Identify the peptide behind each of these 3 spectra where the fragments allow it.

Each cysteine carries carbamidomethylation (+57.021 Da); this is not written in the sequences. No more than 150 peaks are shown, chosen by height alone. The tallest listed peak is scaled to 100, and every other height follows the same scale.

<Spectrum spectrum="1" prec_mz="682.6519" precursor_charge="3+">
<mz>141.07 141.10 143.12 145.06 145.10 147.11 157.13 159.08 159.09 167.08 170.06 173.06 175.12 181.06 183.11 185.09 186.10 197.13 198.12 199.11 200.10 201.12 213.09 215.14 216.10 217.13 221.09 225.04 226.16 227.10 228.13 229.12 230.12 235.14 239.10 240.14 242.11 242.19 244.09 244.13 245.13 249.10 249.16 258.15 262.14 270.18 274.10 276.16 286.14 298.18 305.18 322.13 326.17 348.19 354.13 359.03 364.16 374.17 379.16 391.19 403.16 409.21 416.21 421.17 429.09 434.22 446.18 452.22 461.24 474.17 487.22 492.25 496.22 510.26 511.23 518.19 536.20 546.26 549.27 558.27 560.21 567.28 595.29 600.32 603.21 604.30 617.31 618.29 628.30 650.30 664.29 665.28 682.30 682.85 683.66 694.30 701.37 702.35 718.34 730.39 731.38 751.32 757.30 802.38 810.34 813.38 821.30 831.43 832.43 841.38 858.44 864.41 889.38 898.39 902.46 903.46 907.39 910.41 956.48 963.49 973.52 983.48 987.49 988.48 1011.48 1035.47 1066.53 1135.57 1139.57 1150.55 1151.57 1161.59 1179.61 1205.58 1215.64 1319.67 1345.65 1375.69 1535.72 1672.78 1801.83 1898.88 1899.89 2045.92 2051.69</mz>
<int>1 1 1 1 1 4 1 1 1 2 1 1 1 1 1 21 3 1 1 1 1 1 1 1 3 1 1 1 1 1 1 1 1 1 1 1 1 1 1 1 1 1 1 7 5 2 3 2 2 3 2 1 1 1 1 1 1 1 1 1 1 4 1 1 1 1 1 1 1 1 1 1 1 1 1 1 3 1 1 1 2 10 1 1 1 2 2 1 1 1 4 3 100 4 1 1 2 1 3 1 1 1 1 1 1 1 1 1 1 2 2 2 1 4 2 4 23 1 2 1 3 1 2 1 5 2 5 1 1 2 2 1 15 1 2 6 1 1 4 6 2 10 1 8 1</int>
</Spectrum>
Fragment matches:
147.11: y(1)+
305.18: y(3)+
434.22: y(4)+
650.30: y(6)+
810.34: y(7)+
907.39: y(8)+
1035.47: y(9)+
1205.58: y(11)+
1375.69: y(13)+
1535.72: y(14)+
1672.78: y(15)+
558.27: y(15)+++
1801.83: y(16)+
1898.88: y(17)+
245.13: b(2)+
374.17: b(3)+
511.23: b(4)+
841.38: b(7)+
898.39: b(8)+
1011.48: b(9)+
1139.57: b(10)+
416.21: y(4)-H2O+
889.38: y(8)-H2O+
217.13: a(2)+
983.48: a(9)+
228.13: int GIG
474.17: int PCSE
694.30: int PEHCGI
1899.89: y(17)+ isotope
Best candidate: FPEHCGIGIKPCSEEGTK (0.99)
Theoretical neutral mass: 2044.9346 Da | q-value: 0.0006 | Observed mass: 2044.934 Da

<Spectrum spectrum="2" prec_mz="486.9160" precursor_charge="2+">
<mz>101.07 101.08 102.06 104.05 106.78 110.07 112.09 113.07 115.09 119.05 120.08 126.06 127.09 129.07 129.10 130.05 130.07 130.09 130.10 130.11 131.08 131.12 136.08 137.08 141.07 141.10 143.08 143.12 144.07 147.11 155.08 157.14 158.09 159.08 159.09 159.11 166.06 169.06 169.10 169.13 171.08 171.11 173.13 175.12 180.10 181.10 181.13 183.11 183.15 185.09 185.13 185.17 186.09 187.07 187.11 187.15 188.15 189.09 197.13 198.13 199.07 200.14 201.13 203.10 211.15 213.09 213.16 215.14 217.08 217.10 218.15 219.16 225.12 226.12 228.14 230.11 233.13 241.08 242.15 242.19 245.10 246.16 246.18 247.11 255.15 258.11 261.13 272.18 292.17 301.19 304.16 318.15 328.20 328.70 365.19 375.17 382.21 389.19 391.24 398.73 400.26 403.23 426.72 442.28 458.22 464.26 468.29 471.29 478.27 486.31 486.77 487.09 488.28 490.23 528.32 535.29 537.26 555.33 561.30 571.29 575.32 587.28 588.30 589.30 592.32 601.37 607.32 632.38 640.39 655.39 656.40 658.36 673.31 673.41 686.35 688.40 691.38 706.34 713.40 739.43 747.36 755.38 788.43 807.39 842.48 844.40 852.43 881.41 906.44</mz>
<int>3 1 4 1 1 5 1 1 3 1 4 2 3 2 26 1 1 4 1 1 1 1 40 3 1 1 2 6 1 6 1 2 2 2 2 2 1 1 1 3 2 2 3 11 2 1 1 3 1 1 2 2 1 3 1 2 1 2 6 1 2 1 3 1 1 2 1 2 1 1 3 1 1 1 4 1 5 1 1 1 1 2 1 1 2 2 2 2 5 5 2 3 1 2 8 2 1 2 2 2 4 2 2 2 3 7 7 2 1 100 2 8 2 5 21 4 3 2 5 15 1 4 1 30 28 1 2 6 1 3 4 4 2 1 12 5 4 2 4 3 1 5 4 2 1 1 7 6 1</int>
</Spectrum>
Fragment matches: -
Best candidate: none found
Observed mass: 971.817 Da

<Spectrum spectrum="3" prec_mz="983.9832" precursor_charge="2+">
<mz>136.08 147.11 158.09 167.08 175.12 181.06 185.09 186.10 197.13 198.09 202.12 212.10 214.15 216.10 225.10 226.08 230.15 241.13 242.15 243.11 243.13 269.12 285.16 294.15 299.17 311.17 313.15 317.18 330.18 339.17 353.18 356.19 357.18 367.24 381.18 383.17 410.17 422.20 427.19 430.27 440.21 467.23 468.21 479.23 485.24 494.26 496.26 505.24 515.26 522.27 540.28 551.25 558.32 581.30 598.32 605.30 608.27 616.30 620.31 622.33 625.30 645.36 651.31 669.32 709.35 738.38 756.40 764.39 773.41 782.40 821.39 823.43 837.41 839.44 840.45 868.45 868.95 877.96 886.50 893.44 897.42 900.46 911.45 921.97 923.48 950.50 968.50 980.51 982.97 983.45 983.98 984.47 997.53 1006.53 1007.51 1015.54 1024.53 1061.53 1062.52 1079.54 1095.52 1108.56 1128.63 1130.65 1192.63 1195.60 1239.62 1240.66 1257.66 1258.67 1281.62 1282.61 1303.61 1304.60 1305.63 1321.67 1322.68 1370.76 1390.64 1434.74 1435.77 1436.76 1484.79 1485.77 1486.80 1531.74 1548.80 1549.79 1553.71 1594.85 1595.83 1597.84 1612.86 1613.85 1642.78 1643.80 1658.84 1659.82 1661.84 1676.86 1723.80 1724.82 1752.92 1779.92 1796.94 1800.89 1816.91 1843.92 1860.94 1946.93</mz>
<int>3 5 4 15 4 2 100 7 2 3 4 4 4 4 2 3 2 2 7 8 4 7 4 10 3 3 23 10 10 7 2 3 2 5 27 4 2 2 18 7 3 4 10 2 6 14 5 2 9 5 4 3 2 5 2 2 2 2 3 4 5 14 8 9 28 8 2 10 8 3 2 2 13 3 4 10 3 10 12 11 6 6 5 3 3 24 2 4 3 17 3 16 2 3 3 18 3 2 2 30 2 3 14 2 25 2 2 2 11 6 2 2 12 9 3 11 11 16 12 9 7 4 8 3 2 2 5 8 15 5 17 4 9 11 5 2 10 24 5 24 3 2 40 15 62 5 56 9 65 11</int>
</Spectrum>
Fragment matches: -
Best candidate: none found
Observed mass: 1965.952 Da

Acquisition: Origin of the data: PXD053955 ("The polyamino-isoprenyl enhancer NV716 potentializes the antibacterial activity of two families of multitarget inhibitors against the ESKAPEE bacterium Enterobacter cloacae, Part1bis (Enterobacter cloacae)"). Sample organism: Enterobacter cloacae. Enzyme: trypsin. What were the spectra measured on? Q Exactive Plus. Charge deconvolution was applied to those fragments whose charge was readable.